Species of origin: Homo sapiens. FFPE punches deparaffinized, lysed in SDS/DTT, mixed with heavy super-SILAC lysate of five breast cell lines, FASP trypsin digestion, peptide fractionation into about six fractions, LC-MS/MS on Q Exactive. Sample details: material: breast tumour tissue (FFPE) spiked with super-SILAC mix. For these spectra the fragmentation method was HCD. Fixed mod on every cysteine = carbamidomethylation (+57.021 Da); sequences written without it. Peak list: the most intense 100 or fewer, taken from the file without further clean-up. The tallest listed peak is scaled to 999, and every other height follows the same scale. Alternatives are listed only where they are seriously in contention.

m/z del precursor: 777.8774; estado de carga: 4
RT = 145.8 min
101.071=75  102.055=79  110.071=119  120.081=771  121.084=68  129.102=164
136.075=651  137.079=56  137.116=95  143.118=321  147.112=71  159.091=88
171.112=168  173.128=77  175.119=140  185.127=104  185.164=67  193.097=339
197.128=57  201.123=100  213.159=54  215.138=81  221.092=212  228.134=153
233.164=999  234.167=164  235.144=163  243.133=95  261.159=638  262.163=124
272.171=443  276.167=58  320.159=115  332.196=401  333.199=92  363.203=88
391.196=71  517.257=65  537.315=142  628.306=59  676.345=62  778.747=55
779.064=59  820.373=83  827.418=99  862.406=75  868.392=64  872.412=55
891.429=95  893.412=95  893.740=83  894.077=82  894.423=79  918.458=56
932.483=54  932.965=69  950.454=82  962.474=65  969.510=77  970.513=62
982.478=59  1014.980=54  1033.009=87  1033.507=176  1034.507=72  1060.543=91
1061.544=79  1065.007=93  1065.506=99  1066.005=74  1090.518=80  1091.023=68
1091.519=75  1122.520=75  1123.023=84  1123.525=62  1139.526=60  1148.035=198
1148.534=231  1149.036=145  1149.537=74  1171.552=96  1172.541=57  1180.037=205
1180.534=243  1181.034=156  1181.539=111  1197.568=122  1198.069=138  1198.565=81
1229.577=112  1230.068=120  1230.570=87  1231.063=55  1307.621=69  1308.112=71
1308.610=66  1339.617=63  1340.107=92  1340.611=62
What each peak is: 175.119 [y1 +R], 272.171 [y2 +P], 676.345 [y5 +KM(+15.99)E], 891.429 [y7 +SQ], 962.474 [y8 +A], 1033.507 [y9 +A], 517.257 [y9(2+)], 950.454 [y16(2+)], 1065.007 [y18(2+) +TQ], 1122.520 [y19(2+) +D], 1180.037 [y20(2+) +D], 1229.577 [y21(2+) +V], 1339.617 [y23(2+) +GY], 893.412 [y23(3+)], 261.159 [b2 +FI], 332.196 [b3 +A], 969.510 [y9-64], 918.458 [y16-64(2+)], 1033.009 [y18-64(2+)], 1090.518 [y19-64(2+)], 1148.035 [y20-64(2+)], 1197.568 [y21-64(2+)], 233.164 [a2], 143.118 [int AV-28], 171.112 [int AV], 185.127 [int IA], 193.097 [int GY-28], 221.092 [int GY], 228.134 [int AVG], 320.159 [int VGY], 391.196 [int AVGY], 101.071 [imm(Q)], 102.055 [imm(E)], 120.081 [imm(F)], 136.075 [imm(Y)], 121.084 [imm(F) 13C], 137.079 [imm(Y) 13C], 234.167 [a2 13C], 262.163 [b2 13C], 333.199 [b3 13C], 893.740 [y23(3+) 13C], 894.077 [y23(3+) 13C2], 970.513 [y9-64 13C], 1034.507 [y9 13C], 1065.506 [y18(2+) 13C], 1066.005 [y18(2+) 13C2], 1091.023 [y19-64(2+) 13C], 1091.519 [y19-64(2+) 13C2], 1123.023 [y19(2+) 13C], 1123.525 [y19(2+) 13C2], 1148.534 [y20-64(2+) 13C], 1149.036 [y20-64(2+) 13C2], 1149.537 [y20-64(2+) 13C3], 1180.534 [y20(2+) 13C], 1181.034 [y20(2+) 13C2], 1181.539 [y20(2+) 13C3], 1198.069 [y21-64(2+) 13C], 1198.565 [y21-64(2+) 13C2], 1230.068 [y21(2+) 13C], 1230.570 [y21(2+) 13C2], 1231.063 [y21(2+) 13C3]
Call: FIAVGYVDDTQFVRFDSDAASQKM(+15.99)EPR, probability 99%
Modified residues: oxidation on M24
Elemental formula: C137H206N36O45S
Monoisotopic mass: 3107.4659 Da
Cleavages seen: 14 of 26